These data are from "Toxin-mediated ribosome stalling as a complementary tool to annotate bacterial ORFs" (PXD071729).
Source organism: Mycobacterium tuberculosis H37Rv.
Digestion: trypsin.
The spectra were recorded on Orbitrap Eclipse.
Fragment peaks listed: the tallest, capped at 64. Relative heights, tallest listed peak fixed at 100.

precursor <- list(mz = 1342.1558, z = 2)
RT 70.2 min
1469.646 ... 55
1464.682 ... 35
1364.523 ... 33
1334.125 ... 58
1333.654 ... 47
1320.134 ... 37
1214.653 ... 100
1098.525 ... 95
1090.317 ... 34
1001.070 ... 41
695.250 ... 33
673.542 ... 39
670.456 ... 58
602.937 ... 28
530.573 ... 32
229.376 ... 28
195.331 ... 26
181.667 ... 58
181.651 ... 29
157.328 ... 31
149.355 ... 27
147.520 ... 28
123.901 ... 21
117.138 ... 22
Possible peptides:
  [+42.0106]-TQAATRPTNDAGQDGGNNSDILVVAR, toss-up
Observed mass: 2682.297 Da
Peak identities: y6 670.456 | y12 1214.653 | b10 1098.525 | b14 1469.646 | p-17^2 1333.654